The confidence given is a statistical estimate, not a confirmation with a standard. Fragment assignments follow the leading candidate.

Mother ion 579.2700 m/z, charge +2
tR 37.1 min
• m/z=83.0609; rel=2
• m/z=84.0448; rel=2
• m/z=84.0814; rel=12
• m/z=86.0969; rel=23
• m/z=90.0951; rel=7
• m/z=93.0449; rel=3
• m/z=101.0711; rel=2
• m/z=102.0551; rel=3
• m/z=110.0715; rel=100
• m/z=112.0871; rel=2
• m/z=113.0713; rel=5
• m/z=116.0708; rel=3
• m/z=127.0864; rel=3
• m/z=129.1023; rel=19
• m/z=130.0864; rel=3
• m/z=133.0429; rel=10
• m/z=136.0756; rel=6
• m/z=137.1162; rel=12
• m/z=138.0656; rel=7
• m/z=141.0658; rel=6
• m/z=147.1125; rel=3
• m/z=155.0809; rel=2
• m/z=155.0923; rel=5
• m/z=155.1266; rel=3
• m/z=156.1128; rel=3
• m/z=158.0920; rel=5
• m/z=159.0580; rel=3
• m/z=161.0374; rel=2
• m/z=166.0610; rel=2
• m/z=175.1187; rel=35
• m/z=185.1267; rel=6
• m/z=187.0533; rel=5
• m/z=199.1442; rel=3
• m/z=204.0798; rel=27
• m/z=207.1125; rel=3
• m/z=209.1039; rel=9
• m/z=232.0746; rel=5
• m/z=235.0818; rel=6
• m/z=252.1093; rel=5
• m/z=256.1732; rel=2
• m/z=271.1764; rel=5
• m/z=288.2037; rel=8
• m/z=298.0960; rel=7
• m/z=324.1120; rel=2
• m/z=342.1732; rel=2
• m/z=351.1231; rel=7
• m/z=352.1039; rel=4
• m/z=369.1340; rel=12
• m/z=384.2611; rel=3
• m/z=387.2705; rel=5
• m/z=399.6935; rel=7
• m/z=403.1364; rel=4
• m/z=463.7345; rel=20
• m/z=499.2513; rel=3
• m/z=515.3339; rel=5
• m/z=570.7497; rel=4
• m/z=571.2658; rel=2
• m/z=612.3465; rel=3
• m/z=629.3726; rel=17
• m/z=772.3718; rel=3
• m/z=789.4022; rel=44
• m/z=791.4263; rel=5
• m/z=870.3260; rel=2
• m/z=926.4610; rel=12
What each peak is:
y1 +R	175.1187
y2 +I	288.2037
y3 +V	387.2705
y4 +Q	515.3339
y5 +N	629.3726
y6 +C[Carbamidomethyl]	789.4022
y7 +H	926.4610
y7++	463.7345
y8++ +A	499.2513
b2 +C[Carbamidomethyl]A	232.0746
b3 +H	369.1340
b7	870.3260
y1-NH3	158.0920
y2-NH3	271.1764
y5-NH3	612.3465
y6-NH3	772.3718
b3-H2O	351.1231
a1	133.0429
a2	204.0798
p-NH3++	570.7497
internal AH	209.1039
internal HC[Carbamidomethyl]	298.0960
internal C[Carbamidomethyl]NQ	403.1364
immonium Q-NH3	84.0448
immonium L/I	86.0969
immonium Q	101.0711
immonium H	110.0715
immonium R-NH3	112.0871
Peptide: C[Carbamidomethyl]AHC[Carbamidomethyl]NQVIR
Chance of being right: 0.99
Mods: carbamidomethylation on C1 and carbamidomethylation on C4; Calculated mass: 1156.5230 Da; Mass error: +2.1 ppm; Share of listed intensity explained: 70%; Bonds covered: 8 of 8; From protein: PDZ and LIM domain protein 5 (PDLIM5, Q96HC4); Organism: Homo sapiens; Precursor neutral mass: 1156.525 Da

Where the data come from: Source organism: Homo sapiens. Experimental condition: material: eutopic endometrial stromal cells; method: SILAC spike-in standard, Q Exactive LC-MS/MS. Method used for fragmentation: HCD.